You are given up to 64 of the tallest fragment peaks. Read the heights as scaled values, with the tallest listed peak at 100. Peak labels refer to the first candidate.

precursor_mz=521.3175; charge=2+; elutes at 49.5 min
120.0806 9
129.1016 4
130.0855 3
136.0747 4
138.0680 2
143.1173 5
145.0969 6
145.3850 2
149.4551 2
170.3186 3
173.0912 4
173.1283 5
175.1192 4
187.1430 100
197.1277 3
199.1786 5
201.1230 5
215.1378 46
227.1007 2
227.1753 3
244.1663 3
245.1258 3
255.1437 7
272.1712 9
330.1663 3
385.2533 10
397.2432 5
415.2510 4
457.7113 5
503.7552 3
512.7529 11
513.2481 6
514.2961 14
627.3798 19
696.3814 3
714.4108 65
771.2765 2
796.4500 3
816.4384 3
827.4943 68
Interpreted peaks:
173.1283	int LS-CO
175.1192	y(1)
187.1430	a(2)
197.1277	b(2)-H2O
199.1786	int LL-CO
201.1230	int LS
215.1378	b(2)
227.1753	int LL
255.1437	y(2)-NH3
272.1712	y(2)
330.1663	int SLE
385.2533	y(3)
397.2432	b(4)-H2O
415.2510	b(4)
514.2961	y(4)
627.3798	y(5)
714.4108	y(6)
827.4943	y(7)
Proposed peptides:
- TLLSLEIPR | almost certain, 99%
Modifications: none; Molecular formula: C47H84N12O14; Calculated monoisotopic mass: 1040.6230 Da; Precursor error: -2.4 ppm; Protein match: DNA repair and recombination protein RAD54-like (rad-54.b, Q9U2S8); Taxon: Caenorhabditis elegans

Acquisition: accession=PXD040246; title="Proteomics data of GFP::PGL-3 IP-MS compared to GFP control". Taxonomy: Caenorhabditis elegans. Sample details: material: embryos; treatment: heat stress (26 °C); extract: GFP-Trap immunoprecipitation. The digesting enzyme was trypsin. Which instrument and fragmentation? Orbitrap Exploris 480 and HCD.